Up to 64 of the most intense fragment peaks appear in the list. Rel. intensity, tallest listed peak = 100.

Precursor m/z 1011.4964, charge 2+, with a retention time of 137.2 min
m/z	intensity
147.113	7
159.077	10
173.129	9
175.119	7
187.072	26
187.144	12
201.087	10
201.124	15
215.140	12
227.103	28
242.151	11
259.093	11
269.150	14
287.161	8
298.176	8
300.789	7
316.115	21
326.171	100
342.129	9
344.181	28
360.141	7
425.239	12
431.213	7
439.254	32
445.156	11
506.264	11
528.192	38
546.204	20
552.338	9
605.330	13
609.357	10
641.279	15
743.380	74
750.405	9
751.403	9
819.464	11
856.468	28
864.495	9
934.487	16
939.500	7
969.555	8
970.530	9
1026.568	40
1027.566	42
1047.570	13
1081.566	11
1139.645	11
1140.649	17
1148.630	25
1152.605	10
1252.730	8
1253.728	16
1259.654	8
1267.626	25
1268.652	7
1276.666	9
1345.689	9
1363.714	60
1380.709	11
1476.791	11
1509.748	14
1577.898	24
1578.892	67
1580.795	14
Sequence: DAEETISQTIDTIVDMIK (0.90)
Modifications: none
Chemical formula: C85H144N20O34S
Error: -4.6 ppm
Explained intensity: 41%
Backbone bonds with an ion: 13 of 17
Source protein: Collagen alpha-1(VI) chain (Col6a1, D3ZUL3)
Position in protein: 231-248
Measured neutral mass: 2020.978 Da
Order taken from the database: D1-A2, T12-I13, D15-I17
Peak annotations: 326.171 = internal ETI-H2O; 1363.714 = y(12); 528.192 = b(5)-H2O; 344.181 = internal ETI; 187.072 = b(2); 1148.630 = y(10); 316.115 = b(3); 546.204 = b(5); 934.487 = y(8); 641.279 = b(6)-H2O; 1047.570 = y(9); 605.330 = y(5); 1476.791 = y(13); 819.464 = y(7); 445.156 = b(4); 506.264 = y(4); 159.077 = a(2); 1345.689 = y(12)-H2O; 1276.666 = y(11); 342.129 = internal EET-H2O; 1259.654 = y(11)-NH3; 360.141 = internal EET; 147.113 = y(1); 431.213 = internal ETIS
Likely interfering peptide: TVIQAEIDAAAELIDFFR (2+), giving 175.119 = y(1); 201.124 = b(2); 1081.566 = y(9); 1152.605 = y(10); 1267.626 = y(11); 1380.709 = y(12); 1509.748 = y(13); 1580.795 = y(14)

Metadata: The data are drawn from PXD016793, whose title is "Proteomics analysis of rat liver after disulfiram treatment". The sample analysed here came from Rattus norvegicus. Liver homogenized in sodium deoxycholate buffer, reduced/alkylated (TCEP, chloroacetamide), trypsin digested, SDB-RPS StageTip cleanup; nanoLC C18 120 min gradient, Q Exactive HF-X DDA top20 HCD positive mode; MaxQuant LFQ. Sample conditions: strain: Sprague-Dawley; material: liver; treatment: none (standard diet alone); dose: 0 mg/kg body weight; medium: standard diet; time: 12 weeks. Cleavage enzyme: trypsin. Fragmentation by HCD.